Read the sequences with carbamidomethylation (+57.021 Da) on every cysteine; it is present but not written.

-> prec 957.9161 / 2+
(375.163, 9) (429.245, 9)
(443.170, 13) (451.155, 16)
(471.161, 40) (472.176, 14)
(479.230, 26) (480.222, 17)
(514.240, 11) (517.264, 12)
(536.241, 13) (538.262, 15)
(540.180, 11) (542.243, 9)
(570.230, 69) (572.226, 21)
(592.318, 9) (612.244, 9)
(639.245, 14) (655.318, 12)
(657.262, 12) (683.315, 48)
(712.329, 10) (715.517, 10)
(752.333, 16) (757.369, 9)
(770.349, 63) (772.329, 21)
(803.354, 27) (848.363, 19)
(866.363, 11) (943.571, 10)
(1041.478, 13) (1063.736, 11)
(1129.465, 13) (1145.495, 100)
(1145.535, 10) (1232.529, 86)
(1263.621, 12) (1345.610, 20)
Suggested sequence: FYCVLSPEASEDDLNR (probable, 90%)
Elemental formula: C82H123N21O30S; Calculated monoisotopic mass: 1913.8465 Da; Error: -15.1 ppm; Explained intensity: 57%; Bond coverage: 6 of 15; Measured neutral mass: 1913.818 Da; Order not shown by the fragments: F1-C3, P7-A9, S10-D12, D13-R16
Peak identities:
(375.163, 9)[unknown] (429.245, 9)[unknown]
(443.170, 13)[a3] (451.155, 16)[unknown]
(471.161, 40)[b3] (472.176, 14)[unknown]
(479.230, 26)[unknown] (480.222, 17)[unknown]
(514.240, 11)[unknown] (517.264, 12)[y4]
(536.241, 13)[unknown] (538.262, 15)[unknown]
(540.180, 11)[unknown] (542.243, 9)[unknown]
(570.230, 69)[b4] (572.226, 21)[unknown]
(592.318, 9)[unknown] (612.244, 9)[unknown]
(639.245, 14)[unknown] (655.318, 12)[a5]
(657.262, 12)[unknown] (683.315, 48)[b5]
(712.329, 10)[unknown] (715.517, 10)[unknown]
(752.333, 16)[b6-18] (757.369, 9)[unknown]
(770.349, 63)[b6] (772.329, 21)[unknown]
(803.354, 27)[unknown] (848.363, 19)[y7]
(866.363, 11)[unknown] (943.571, 10)[unknown]
(1041.478, 13)[unknown] (1063.736, 11)[unknown]
(1129.465, 13)[unknown] (1145.495, 100)[y10]
(1145.535, 10)[unknown] (1232.529, 86)[y11]
(1263.621, 12)[unknown] (1345.610, 20)[y12]

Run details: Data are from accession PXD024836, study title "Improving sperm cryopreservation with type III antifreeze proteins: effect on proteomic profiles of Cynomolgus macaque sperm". Digested with trypsin. Spectra were acquired on timsTOF Pro.